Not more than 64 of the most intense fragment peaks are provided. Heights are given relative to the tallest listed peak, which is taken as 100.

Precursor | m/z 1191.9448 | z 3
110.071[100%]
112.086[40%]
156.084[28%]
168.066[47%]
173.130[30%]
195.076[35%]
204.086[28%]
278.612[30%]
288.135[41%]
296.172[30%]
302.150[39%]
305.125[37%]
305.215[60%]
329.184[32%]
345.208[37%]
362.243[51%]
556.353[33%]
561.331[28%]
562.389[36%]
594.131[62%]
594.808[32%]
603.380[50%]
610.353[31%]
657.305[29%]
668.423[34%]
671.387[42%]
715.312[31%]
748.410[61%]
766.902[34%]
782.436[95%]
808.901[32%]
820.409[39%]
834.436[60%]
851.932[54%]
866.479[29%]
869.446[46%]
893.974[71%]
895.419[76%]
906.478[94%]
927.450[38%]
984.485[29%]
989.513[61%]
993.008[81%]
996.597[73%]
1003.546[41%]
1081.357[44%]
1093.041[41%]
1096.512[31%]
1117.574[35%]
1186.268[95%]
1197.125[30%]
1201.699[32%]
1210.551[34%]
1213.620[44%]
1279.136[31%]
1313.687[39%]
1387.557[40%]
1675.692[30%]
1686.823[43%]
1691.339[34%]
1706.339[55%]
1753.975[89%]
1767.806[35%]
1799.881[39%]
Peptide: (+304.21)-GIQTSDPNAVVM(+15.99)GLAPEHFHYQILNQAFR
Assignment confidence: strong, 90%
PTMs: a TMTpro tag on the N-terminus and oxidation on M12
Precursor mass error: -0.9 ppm
Matched intensity: 27%
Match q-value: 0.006
Neutral mass: 3572.813 Da
Residues whose order the peaks leave open: I2-Q3, T4-D6, A9-A15, E17-I23, L24-R29
Annotated peaks:
110.071[100%] = imm H
112.086[40%] = imm R-NH3
156.084[28%] = n/a
168.066[47%] = n/a
173.130[30%] = n/a
195.076[35%] = n/a
204.086[28%] = n/a
278.612[30%] = n/a
288.135[41%] = n/a
296.172[30%] = n/a
302.150[39%] = n/a
305.125[37%] = n/a
305.215[60%] = intact tag
329.184[32%] = n/a
345.208[37%] = n/a
362.243[51%] = b1
556.353[33%] = n/a
561.331[28%] = n/a
562.389[36%] = n/a
594.131[62%] = n/a
594.808[32%] = n/a
603.380[50%] = b3
610.353[31%] = n/a
657.305[29%] = n/a
668.423[34%] = n/a
671.387[42%] = n/a
715.312[31%] = n/a
748.410[61%] = y6
766.902[34%] = n/a
782.436[95%] = n/a
808.901[32%] = n/a
820.409[39%] = n/a
834.436[60%] = n/a
851.932[54%] = y13^2
866.479[29%] = n/a
869.446[46%] = n/a
893.974[71%] = n/a
895.419[76%] = n/a
906.478[94%] = b6
927.450[38%] = y15-NH3^2
984.485[29%] = n/a
989.513[61%] = n/a
993.008[81%] = n/a
996.597[73%] = n/a
1003.546[41%] = b7
1081.357[44%] = n/a
1093.041[41%] = n/a
1096.512[31%] = n/a
1117.574[35%] = b8
1186.268[95%] = precursor-NH3^3
1197.125[30%] = n/a
1201.699[32%] = n/a
1210.551[34%] = n/a
1213.620[44%] = n/a
1279.136[31%] = n/a
1313.687[39%] = n/a
1387.557[40%] = n/a
1675.692[30%] = n/a
1686.823[43%] = n/a
1691.339[34%] = b28-H2O^2
1706.339[55%] = n/a
1753.975[89%] = n/a
1767.806[35%] = n/a
1799.881[39%] = y14

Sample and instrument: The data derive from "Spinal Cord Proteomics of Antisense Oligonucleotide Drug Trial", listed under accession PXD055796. Source organism: Homo sapiens. Conditions of this sample: run type: fraction series; material: spinal cord tissue; extract: high-pH reversed-phase peptide fraction; fraction: 06. Peptides were produced with trypsin as the protease. Instrument: Orbitrap Astral, HCD.